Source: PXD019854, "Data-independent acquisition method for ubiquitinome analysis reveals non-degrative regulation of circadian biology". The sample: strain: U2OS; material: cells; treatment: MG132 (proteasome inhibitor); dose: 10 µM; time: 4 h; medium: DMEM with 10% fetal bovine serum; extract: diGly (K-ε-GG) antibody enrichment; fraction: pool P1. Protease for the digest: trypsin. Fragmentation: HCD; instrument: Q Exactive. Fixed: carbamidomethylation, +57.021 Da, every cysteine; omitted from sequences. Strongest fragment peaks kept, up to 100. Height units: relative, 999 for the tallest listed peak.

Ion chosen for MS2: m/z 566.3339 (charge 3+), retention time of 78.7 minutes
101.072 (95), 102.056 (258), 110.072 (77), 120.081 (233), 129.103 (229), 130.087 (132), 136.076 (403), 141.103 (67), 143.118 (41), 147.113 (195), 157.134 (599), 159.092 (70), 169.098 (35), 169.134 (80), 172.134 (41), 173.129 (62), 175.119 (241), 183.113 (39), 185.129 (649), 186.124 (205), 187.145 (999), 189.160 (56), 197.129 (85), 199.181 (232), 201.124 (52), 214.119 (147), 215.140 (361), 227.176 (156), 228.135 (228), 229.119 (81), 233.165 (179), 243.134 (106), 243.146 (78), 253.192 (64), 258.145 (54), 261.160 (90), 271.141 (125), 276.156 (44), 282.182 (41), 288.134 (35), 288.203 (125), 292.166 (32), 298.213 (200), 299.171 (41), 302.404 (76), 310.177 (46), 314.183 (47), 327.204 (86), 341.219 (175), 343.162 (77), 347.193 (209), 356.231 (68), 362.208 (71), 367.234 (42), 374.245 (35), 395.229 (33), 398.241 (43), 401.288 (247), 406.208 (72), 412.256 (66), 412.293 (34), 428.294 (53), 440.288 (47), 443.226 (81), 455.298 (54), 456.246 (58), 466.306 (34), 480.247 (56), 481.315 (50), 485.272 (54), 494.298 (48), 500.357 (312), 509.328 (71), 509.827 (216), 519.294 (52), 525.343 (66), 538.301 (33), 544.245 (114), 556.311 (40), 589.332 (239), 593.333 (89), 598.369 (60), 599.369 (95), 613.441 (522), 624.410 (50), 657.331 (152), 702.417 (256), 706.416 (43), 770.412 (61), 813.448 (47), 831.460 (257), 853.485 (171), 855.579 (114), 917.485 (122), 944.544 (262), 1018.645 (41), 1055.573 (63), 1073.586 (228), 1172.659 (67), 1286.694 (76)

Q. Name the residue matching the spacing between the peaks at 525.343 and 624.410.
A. A gap of 99.067 fits valine (V), residue mass 99.068.

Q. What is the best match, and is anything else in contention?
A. IALLNVELELK[GG]AEK
Confidence: almost certain

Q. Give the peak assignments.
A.
102.056  imm. E
129.103  y1-H2O
130.087  y1-NH3
147.113  y1
157.134  a2
185.129  b2
258.145  y2-H2O
276.156  y2
298.213  b3
327.204  internal-LNV
341.219  internal-LLN
343.162  internal-NVE
347.193  y3
412.256  internal-ALLN
440.288  internal-LLNV
443.226  internal-K[GG]AE
456.246  internal-LNVE
485.272  internal-ELK[GG]
525.343  b5
556.311  internal-ELK[GG]A
589.332  y4
624.410  b6
702.417  y5
813.448  y6-H2O
831.460  y6
944.544  y7
1055.573  y8-H2O
1073.586  y8
1172.659  y9
1286.694  y10
Another precursor seems to contribute: TIFIISM[Oxidation]YK, charge 2, m/z 566.31; its peaks: b2 215.140, y2 310.177, b3 362.208, y4 544.245, y5 657.331, y6 770.412, y7 917.485